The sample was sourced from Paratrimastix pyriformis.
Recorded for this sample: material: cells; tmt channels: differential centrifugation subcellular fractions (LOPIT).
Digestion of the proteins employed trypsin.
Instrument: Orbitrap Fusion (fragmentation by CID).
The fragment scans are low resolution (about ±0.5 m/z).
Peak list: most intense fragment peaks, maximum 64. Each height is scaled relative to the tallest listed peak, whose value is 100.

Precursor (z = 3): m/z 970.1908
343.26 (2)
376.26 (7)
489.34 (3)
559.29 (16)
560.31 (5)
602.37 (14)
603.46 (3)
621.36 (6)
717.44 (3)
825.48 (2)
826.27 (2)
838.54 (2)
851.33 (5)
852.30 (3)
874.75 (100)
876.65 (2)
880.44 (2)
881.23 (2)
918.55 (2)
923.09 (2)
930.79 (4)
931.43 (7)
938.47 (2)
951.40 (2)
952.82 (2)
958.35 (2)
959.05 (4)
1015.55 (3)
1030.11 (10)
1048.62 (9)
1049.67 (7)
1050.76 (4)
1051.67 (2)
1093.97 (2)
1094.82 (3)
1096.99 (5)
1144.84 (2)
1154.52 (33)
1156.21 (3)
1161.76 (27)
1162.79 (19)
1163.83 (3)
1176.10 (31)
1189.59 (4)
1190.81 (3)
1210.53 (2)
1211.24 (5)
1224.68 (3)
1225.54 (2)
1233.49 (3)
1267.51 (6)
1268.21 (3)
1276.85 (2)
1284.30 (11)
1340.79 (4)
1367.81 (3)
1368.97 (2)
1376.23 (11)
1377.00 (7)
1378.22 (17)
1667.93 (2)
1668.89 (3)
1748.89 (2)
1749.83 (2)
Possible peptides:
1. [+229.1629]-LTDYESFRPFFDLPAYDLLK[+229.1629] (0.99)
Chemical formula: C134[13C]8H208N26[15N]2O37
Backbone bonds with an ion: 14 of 19
Taxon: Paratrimastix pyriformis
Precursor neutral mass: 2907.551 Da
Order taken from the database: T2-D3, F7-R8, P9-F11, P14-A15
Explained peaks:
- b1, 343.26
- y1, 376.26
- y2, 489.34
- b3, 559.29
- b3 isotope, 560.31
- y3, 602.37
- y3 isotope, 603.46
- b8++, 621.36
- y4, 717.44
- y12-H2O++, 825.48
- b5, 851.33
- b5 isotope, 852.30
- b12++, 874.75
- y5, 880.44
- b13++, 931.43
- b6, 938.47
- y7, 1048.62
- y7 isotope, 1049.67
- y16++, 1093.97
- b16++, 1096.99
- b17++, 1154.52
- y8, 1161.76
- y8 isotope, 1162.79
- y17++, 1176.10
- b18++, 1210.53
- y9, 1276.85
- y12, 1667.93